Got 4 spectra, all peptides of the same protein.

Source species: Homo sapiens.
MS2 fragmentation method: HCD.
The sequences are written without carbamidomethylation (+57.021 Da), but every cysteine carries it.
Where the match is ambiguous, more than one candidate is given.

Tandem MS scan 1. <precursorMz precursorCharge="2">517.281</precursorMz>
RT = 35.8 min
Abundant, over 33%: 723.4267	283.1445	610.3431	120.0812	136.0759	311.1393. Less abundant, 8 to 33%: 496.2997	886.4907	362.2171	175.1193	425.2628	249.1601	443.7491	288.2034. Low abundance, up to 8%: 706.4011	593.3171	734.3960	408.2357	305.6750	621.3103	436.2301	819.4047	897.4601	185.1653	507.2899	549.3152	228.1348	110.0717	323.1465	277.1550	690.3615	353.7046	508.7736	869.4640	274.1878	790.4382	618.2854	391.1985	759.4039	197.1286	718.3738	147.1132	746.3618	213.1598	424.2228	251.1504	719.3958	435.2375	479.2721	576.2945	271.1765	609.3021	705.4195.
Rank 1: FYINAHIR, 0.99
Peaks accounted for:
y1	175.1193
y2	288.2034
y3	425.2628
y4	496.2997
y5	610.3431
y5++	305.6750
y6	723.4267
y6++	362.2171
y7	886.4907
y7++	443.7491
b2	311.1393
b3	424.2228
b5	609.3021
b6	746.3618
y2-NH3	271.1765
y3-NH3	408.2357
y4-NH3	479.2721
y5-NH3	593.3171
y6-NH3	706.4011
y6-NH3++	353.7046
y7-NH3	869.4640
y7-NH3++	435.2375
a2	283.1445
precursor-NH3++	508.7736
IN internal	228.1348
YI-CO internal	249.1601
HI internal	251.1504
YI internal	277.1550
NAH internal	323.1465
YIN internal	391.1985
INAH internal	436.2301
imm H	110.0717
imm F	120.0812
imm Y	136.0759

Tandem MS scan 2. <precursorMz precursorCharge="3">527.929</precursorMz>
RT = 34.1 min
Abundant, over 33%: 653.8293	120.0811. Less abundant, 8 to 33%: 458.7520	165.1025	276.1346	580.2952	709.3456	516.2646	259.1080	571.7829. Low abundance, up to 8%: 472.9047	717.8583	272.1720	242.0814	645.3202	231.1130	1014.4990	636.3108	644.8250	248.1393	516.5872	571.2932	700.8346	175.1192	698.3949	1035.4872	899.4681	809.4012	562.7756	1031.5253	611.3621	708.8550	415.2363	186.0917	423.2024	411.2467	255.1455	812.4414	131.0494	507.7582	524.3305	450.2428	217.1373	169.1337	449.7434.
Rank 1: FQFQDSNSSLRPR, 0.99
Peaks accounted for:
y1	175.1192
y2	272.1720
y7++	415.2363
y8++	458.7520
y9	1031.5253
y9++	516.2646
y10++	580.2952
y11++	653.8293
y12++	717.8583
b2	276.1346
b3	423.2024
y2-NH3	255.1455
y3-NH3	411.2467
y4-NH3	524.3305
y5-NH3	611.3621
y6-NH3	698.3949
y7-NH3	812.4414
y8-NH3	899.4681
y8-H2O++	449.7434
y8-NH3++	450.2428
y9-NH3	1014.4990
y10-H2O++	571.2932
y10-NH3++	571.7829
y11-H2O++	644.8250
y11-NH3++	645.3202
y12-H2O++	708.8550
y12-NH3++	709.3456
b2-NH3	259.1080
a2	248.1393
imm F	120.0811

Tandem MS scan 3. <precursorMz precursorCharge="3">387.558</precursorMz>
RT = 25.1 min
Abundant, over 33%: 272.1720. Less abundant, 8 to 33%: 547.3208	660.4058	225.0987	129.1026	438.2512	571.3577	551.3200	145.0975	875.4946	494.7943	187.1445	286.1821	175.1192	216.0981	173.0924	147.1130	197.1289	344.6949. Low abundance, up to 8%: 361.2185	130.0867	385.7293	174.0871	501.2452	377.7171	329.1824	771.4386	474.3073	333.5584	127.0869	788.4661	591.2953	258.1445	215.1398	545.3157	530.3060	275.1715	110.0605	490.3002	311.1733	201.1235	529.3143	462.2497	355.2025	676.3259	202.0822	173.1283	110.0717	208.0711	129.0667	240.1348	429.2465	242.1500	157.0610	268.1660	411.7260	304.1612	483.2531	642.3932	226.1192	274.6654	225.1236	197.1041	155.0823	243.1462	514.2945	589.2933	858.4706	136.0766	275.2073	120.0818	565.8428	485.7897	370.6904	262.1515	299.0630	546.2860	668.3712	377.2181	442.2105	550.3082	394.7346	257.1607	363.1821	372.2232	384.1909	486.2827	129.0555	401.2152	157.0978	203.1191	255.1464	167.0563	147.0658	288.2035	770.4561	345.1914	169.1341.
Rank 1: ATLSQIGTNKK, 0.99
Peaks accounted for:
y1	147.1130
y2	275.2073
y4	490.3002
y5	547.3208
y6	660.4058
y7	788.4661
y7++	394.7346
y8	875.4946
y8++	438.2512
y9++	494.7943
y10++	545.3157
b2	173.0924
y1-H2O	129.1026
y1-NH3	130.0867
y3-NH3	372.2232
y5-H2O	529.3143
y6-H2O	642.3932
y7-H2O	770.4561
y7-NH3	771.4386
y7-H2O++	385.7293
y8-NH3	858.4706
y8-H2O++	429.2465
y9-H2O++	485.7897
y9-NH3++	486.2827
b2-H2O	155.0823
b3-H2O	268.1660
b4-H2O	355.2025
b5-H2O	483.2531
a2	145.0975
LSQ-H2O internal	311.1733
LSQ internal	329.1824
GTNK internal	401.2152

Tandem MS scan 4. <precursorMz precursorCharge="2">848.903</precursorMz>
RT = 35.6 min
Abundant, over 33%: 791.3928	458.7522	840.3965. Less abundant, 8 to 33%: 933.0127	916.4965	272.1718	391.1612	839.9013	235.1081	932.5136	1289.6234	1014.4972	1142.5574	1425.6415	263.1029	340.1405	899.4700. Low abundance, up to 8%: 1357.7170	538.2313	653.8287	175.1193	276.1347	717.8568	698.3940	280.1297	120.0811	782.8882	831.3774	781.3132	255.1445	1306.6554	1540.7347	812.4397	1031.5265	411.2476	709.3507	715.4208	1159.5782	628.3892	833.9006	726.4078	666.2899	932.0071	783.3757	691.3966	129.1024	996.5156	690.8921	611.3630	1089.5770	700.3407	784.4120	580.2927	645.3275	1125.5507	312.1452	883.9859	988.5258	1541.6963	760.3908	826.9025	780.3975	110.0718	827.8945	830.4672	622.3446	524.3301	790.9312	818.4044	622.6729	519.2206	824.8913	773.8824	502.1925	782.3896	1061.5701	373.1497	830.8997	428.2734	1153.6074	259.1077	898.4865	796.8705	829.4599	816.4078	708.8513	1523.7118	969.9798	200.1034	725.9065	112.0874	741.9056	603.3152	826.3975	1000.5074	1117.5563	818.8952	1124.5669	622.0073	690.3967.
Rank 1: DFQFQDSNSSLRPR, 0.99
Peaks accounted for:
y1	175.1193
y2	272.1718
y3	428.2734
y5	628.3892
y6	715.4208
y7	829.4599
y8	916.4965
y8++	458.7522
y9	1031.5265
y10	1159.5782
y10++	580.2927
y11	1306.6554
y11++	653.8287
y12++	717.8568
y13++	791.3928
b2	263.1029
b3	391.1612
b4	538.2313
b5	666.2899
b6	781.3132
b12	1425.6415
y2-NH3	255.1445
y3-NH3	411.2476
y4-NH3	524.3301
y5-NH3	611.3630
y6-NH3	698.3940
y7-NH3	812.4397
y8-H2O	898.4865
y8-NH3	899.4700
y9-NH3	1014.4972
y10-NH3	1142.5574
y11-NH3	1289.6234
y12-H2O++	708.8513
y12-NH3++	709.3507
y13-H2O++	782.3896
b3-H2O	373.1497
a2	235.1081
precursor-H2O++	839.9013
precursor-NH3++	840.3965
FQ internal	276.1347
QFQD internal	519.2206
imm R-NH3	112.0874
imm F	120.0811

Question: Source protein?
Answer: Lysophosphatidic acid receptor 4 (LPAR4, Q99677).

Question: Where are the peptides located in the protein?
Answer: DFQFQDSNSSLRPR (8-21), FQFQDSNSSLRPR (9-21), ATLSQIGTNKK (235-245), FYINAHIR (322-329).

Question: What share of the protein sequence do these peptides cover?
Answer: 33/370 residues (9%).